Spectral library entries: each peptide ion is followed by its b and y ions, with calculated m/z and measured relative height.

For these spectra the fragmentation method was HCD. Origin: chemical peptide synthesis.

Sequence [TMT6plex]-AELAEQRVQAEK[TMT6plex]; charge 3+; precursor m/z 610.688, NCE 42
301.207 52 b1
376.276 74 y1
430.250 100 b2
480.295 6 y6²⁺
505.318 43 y2
514.290 23 b7²⁺
543.334 80 b3
544.325 89 y7²⁺
563.825 3 b8²⁺
576.355 63 y3
608.846 4 y8²⁺
614.371 96 b4
627.854 8 b9²⁺
644.365 13 y9²⁺
663.372 4 b10²⁺
700.907 15 y10²⁺
704.414 33 y4
727.894 7 b11²⁺
743.414 60 b5
765.428 6 y11²⁺
803.482 25 y5
871.472 12 b6

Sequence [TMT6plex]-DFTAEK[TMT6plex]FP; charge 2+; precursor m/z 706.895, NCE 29
116.071 3 y1
345.197 23 b1
492.266 8 b2
575.829 34 b6²⁺
593.313 6 b3
620.397 10 y3
649.363 100 b7²⁺
664.350 6 b4
749.440 5 y4
793.393 12 b5
820.477 5 y5
921.524 6 y6
1068.593 8 y7

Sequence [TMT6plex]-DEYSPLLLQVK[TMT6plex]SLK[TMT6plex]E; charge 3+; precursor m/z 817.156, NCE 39
345.197 82 b1
474.240 93 b2
505.318 40 y2
531.850 17 y5²⁺
581.384 17 y6²⁺
618.402 17 y3
637.303 62 b3
645.413 19 y7²⁺
701.955 20 y8²⁺
705.434 55 y4
724.335 100 b4
758.497 13 y9²⁺
815.039 4 y10²⁺
821.388 8 b5
863.566 27 y11²⁺
873.016 13 b11²⁺
907.082 12 y12²⁺
916.532 8 b12²⁺
934.472 70 b6
973.074 6 b13²⁺
988.613 6 y13²⁺
1047.556 45 b7
1053.135 3 y14²⁺
1062.692 25 y5
1160.640 22 b8
1161.761 16 y6
1288.699 11 b9
1289.819 14 y7
1387.767 3 b10
1402.903 10 y8
1515.987 4 y9
1726.124 5 y11

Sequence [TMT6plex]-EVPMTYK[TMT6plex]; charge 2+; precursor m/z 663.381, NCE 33
359.213 86 b1
376.276 24 y1
434.744 5 y5²⁺
458.281 100 b2
484.278 3 y6²⁺
539.339 13 y2
555.334 3 b3
640.387 16 y3
686.374 6 b4
771.427 6 y4
787.422 7 b5
868.480 94 y5
950.485 3 b6
967.548 15 y6

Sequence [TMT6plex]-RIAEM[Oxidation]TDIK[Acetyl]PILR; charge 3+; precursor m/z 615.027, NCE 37
175.119 43 y1
193.639 7 b1²⁺
249.674 8 y4²⁺
250.181 3 b2²⁺
285.700 3 b3²⁺
288.203 6 y2
334.726 7 y5²⁺
350.221 26 b4²⁺
386.271 2 b1
401.287 4 y3
423.739 5 b5²⁺
474.263 2 b6²⁺
498.340 100 y4
531.776 35 b7²⁺
588.318 9 b8²⁺
668.445 34 y5
673.371 26 b9²⁺
699.435 7 b4
721.897 3 b10²⁺
778.439 2 b11²⁺
781.529 42 y6
834.981 2 b12²⁺
896.556 26 y7
997.604 9 y8
1062.545 4 b7
1175.629 2 b8
1345.735 3 b9

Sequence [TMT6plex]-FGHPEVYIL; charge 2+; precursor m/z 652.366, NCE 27
245.186 4 y2
399.211 26 b5²⁺
408.249 2 y3
448.745 67 b6²⁺
530.277 100 b7²⁺
571.319 17 b3
586.819 27 b8²⁺
733.413 2 y6
797.414 3 b5
896.483 4 b6
1059.546 3 b7

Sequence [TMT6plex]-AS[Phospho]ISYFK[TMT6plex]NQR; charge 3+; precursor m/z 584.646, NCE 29
175.119 40 y1
301.207 15 b1
303.178 7 y2
387.743 5 y4²⁺
417.220 4 y3
461.277 19 y5²⁺
468.206 20 b2
542.809 37 y6²⁺
586.325 48 y7²⁺
642.867 100 y8²⁺
668.359 19 b7²⁺
725.381 12 b8²⁺
789.410 20 b9²⁺
831.385 6 b5